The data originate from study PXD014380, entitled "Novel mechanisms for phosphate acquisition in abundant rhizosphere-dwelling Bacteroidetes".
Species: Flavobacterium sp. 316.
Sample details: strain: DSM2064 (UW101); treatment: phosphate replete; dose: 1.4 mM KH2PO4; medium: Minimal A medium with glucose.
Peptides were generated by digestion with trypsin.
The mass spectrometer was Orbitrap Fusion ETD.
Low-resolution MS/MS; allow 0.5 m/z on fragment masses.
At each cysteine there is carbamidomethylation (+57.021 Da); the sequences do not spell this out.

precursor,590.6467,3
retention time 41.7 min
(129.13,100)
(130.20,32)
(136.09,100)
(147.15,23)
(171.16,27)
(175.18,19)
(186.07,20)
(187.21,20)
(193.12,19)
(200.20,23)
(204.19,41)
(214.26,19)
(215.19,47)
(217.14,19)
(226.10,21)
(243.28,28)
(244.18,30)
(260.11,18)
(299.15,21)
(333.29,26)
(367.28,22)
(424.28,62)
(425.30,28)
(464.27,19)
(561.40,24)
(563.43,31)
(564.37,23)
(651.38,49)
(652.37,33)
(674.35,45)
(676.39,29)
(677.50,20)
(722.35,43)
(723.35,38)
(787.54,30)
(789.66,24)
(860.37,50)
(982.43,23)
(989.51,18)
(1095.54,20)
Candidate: IGYDKVIMQAGGIGYGK - 95%
Modified residues: none
Formula: C80H128N20O23S
Theoretical neutral mass: 1768.9182 Da
Error: +0.0 ppm
Bond coverage: 8 of 16
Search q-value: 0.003
Stretches of unproven order: I1-G2, Y3-V6, I7-Q9, G11-I13
Peak assignments:
y1-H2O 129.13
imm Y 136.09
y1 147.15
b2 171.16
y2-H2O 186.07
y2 204.19
y3 367.28
y4 424.28
y7 651.38
b13++ 674.35
b6 676.39
y8 722.35